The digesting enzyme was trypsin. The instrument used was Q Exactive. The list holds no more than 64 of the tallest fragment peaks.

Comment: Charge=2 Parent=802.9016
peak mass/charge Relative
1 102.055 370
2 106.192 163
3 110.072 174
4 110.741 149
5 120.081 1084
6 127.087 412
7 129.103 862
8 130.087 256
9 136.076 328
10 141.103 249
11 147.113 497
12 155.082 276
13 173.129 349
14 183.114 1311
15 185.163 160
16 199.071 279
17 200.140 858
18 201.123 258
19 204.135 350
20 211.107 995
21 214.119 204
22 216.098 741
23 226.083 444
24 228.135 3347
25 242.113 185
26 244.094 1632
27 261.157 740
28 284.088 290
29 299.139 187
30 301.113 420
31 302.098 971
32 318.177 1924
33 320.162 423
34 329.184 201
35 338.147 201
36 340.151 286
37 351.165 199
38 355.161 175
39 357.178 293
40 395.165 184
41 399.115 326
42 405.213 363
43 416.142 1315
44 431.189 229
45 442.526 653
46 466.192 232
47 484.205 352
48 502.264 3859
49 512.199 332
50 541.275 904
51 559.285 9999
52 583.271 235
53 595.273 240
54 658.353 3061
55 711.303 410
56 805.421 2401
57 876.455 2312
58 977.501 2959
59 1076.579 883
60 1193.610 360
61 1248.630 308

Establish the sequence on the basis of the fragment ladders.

Precursor m/z 802.9016 at 2+ works out to 1603.789 Da neutral mass.

y ladder from the C-terminus, baseline water + proton = 19.018:
y1 147.113: +128.095 = K
y2 204.135: +57.022 = G
y3 261.157: +57.022 = G
y4 318.177: +57.020 = G
y5 405.213: +87.036 = S
y6 502.264: +97.051 = P
y7 559.285: +57.021 = G
y8 658.353: +99.068 = V
y9 805.421: +147.068 = F
y10 876.455: +71.034 = A
y11 977.501: +101.046 = T
y12 1076.579: +99.078 = V
y14 1248.630: +172.051 = a gap consistent with D + G
From the final y ion to the full peptide (MH+): 356.17 = unidentified residues

b series, reading in from the N-terminus, initial value a proton (1.007):
b2 228.135: +227.128 = a gap consistent with A + R, or L/I + N, or Q + V
b3 357.178: +129.043 = E

Result: [227.128]E[172.051]VTAFVGPSGGGK, incomplete where a mass is shown.

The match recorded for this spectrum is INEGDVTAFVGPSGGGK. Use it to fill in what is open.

IN accounts for the 227.128 gap (calc. 227.127).
GD accounts for the 172.051 gap (calc. 172.048).
Calculated mass 1603.784 Da; observed 1603.789 Da.

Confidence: almost certain, 99%
Peak identities: y7 at 559.285, y6 at 502.264, b2 at 228.135, y8 at 658.353, y11 at 977.501, y9 at 805.421, y10 at 876.455, y4 at 318.177, NE internal at 244.094, NEGD internal at 416.142, VT-H2O internal at 183.114, immonium F at 120.081, b2-NH3 at 211.107, EGD internal at 302.098, y7-H2O at 541.275, y12 at 1076.579, y1-H2O at 129.103, a2 at 200.140, NE-CO internal at 216.098, y3 at 261.157, y1 at 147.113, NE-H2O internal at 226.083, TAF internal at 320.162, NEG internal at 301.113, GP-CO internal at 127.087, immonium E at 102.055, y5 at 405.213, y2 at 204.135, VT-CO internal at 173.129, b5-NH3 at 512.199, y14 at 1248.630, b3 at 357.178, EGD-H2O internal at 284.088, b3-NH3 at 340.151, GP internal at 155.082, VT internal at 201.123, y1-NH3 at 130.087, a3 at 329.184, GPS internal at 242.113